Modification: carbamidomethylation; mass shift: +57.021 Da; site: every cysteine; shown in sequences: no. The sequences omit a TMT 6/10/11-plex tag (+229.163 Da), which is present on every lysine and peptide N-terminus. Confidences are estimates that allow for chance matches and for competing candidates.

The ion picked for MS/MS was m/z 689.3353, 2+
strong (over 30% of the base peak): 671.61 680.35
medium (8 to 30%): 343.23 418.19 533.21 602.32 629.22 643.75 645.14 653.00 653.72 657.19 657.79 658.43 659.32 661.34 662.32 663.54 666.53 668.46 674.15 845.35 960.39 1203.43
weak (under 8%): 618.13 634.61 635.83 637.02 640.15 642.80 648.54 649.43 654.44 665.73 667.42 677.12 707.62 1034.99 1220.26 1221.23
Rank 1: LQMQDDNER
Est. probability: 0.99
Elemental formula: C52[13C]4H93N16[15N]O21S
Precursor mass error: +0.2 ppm
Cleavages seen: 5 of 8
Protein's organism: Homo sapiens
Neutral mass: 1376.656 Da
Residues whose order the peaks leave open: Q2-M3, Q4-D5, N7-E8
Fragment ions:
680.35	p-H2O++
845.35	b5
960.39	b6
533.21	y4
418.19	y3
343.23	b1
1203.43	b8
602.32	b3

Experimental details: The sample was taken from Homo sapiens. Experimental condition: run type: fraction series; material: hiPSC-derived pancreatic endocrine cells and adult pancreatic islets (mixed in TMT pool); extract: basic pH reversed-phase peptide fraction. For digestion, trypsin was used. Instrument = Orbitrap Fusion; fragmentation = CID. MS2 resolution: low (0.5 m/z tolerance).